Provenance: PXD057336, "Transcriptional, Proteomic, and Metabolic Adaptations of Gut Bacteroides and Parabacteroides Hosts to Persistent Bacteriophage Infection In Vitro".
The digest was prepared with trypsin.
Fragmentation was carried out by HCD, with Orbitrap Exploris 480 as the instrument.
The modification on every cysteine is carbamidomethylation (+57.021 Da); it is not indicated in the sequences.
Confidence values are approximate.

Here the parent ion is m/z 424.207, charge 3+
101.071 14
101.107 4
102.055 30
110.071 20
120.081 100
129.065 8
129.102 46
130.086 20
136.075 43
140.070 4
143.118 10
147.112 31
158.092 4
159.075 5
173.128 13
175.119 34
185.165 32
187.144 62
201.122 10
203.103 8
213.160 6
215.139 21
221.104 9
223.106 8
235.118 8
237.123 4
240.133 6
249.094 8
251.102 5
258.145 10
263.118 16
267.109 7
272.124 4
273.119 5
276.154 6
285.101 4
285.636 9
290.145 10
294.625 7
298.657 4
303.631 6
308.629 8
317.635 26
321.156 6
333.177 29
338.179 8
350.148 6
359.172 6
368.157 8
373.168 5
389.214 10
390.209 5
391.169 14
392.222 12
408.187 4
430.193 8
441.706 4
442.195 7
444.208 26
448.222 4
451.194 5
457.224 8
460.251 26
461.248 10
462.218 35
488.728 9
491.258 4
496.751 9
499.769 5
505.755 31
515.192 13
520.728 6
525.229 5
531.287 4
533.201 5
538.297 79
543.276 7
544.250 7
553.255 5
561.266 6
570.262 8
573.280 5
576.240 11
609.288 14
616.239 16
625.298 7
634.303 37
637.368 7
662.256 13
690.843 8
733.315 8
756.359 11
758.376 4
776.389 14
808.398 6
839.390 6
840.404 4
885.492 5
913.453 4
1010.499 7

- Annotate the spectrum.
  y1 at 175.119, y2 at 338.179, y4 at 538.297, y5 at 637.368, b2 at 258.145, b3 at 373.168, b4 at 533.201, b4²⁺ at 267.109, b5²⁺ at 317.635, b6 at 733.315, y1-NH3 at 158.092, y2-NH3 at 321.156, y3-NH3 at 408.187, b2-H2O at 240.133, b4-H2O at 515.192, b5-H2O at 616.239, b5-H2O²⁺ at 308.629, a1 at 101.107, immonium E at 102.055, immonium Y at 136.075

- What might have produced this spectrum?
  #1 KEDCTVISYR	almost certain, 99%
Probable co-eluting peptide: TEHM[Oxidation]FFEGEK, 3+, precursor 424.18. Ions: y1 at 147.112, y2 at 276.154, y3 at 333.177, b3 at 368.157, y4 at 462.218, y5 at 609.288, b5 at 662.256, y6 at 756.359